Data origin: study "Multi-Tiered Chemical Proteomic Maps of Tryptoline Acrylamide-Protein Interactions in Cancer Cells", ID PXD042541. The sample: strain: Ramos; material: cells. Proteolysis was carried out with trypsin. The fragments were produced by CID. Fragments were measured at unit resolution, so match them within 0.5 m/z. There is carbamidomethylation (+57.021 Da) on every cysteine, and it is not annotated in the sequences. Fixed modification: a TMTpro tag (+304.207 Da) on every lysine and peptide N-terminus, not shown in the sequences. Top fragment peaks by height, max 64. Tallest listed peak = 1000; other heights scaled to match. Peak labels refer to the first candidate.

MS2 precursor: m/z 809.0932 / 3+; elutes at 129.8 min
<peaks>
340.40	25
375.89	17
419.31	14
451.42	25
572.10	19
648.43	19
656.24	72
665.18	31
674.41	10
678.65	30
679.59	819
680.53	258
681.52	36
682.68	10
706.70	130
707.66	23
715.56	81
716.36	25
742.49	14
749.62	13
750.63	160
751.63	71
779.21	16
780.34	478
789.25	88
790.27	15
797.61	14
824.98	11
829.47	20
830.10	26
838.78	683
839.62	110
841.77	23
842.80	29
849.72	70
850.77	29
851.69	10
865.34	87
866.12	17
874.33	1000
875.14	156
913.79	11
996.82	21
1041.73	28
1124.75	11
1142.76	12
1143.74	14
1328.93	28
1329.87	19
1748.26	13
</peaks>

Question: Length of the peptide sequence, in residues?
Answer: Residue count: 15.

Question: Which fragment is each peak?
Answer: 451.42 is y1 +K; 679.59 is y3 +PM; 340.40 is y3²⁺; 750.63 is y4 +A; 849.72 is y5 +V; 996.82 is y6 +F; 1041.73 is b6; 1142.76 is b7 +T; 1328.93 is b8 +W; 665.18 is b8²⁺; 715.56 is b9²⁺ +T; 789.25 is b10²⁺ +F; 838.78 is b11²⁺ +V; 874.33 is b12²⁺ +A; 656.24 is b8-H2O²⁺; 706.70 is b9-H2O²⁺; 780.34 is b10-H2O²⁺; 865.34 is b12-H2O²⁺; 680.53 is y3 13C; 751.63 is y4 13C; 850.77 is y5 13C; 1329.87 is b8 13C

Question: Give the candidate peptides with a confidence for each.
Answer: YDVETETWTFVAPMK
Conf.: 99%

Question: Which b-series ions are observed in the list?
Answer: b6, b7, b8, b9, b10, b11 and b12.

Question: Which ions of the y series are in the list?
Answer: y1, y3, y4, y5 and y6.